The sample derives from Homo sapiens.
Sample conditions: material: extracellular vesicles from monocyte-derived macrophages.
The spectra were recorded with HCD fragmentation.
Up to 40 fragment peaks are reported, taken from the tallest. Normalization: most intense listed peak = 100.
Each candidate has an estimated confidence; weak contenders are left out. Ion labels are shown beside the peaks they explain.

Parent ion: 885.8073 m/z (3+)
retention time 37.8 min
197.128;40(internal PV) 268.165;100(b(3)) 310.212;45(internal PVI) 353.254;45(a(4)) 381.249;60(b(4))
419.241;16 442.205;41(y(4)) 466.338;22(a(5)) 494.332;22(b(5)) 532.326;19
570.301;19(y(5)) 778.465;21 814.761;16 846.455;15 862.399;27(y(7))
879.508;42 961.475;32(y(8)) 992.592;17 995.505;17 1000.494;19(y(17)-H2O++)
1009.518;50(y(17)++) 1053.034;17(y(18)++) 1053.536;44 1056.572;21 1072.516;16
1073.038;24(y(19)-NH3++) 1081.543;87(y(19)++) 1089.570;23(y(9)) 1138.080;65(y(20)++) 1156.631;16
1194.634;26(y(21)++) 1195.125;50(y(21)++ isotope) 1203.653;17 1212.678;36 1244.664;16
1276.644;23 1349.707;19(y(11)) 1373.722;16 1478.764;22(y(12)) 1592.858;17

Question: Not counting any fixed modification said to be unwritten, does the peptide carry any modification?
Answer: No modification to report.

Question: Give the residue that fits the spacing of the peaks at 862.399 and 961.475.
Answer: Gap: 99.076 | Match: valine (V) | Residue mass: 99.068

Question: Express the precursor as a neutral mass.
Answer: The calculation (m/z − 1.00728) × 3 returns 2654.400 Da.

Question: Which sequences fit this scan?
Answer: APVILGSPDDVLEFLKVYEKHSAQ
Est. probability: 99%

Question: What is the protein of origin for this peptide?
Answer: Fructose-1,6-bisphosphatase 1 (FBP1, P09467), residues 315 to 338.

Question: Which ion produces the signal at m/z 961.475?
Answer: The ion y(8) gives the peak at m/z 961.475; it corresponds to the last 8 residues (VYEKHSAQ), charge 1+.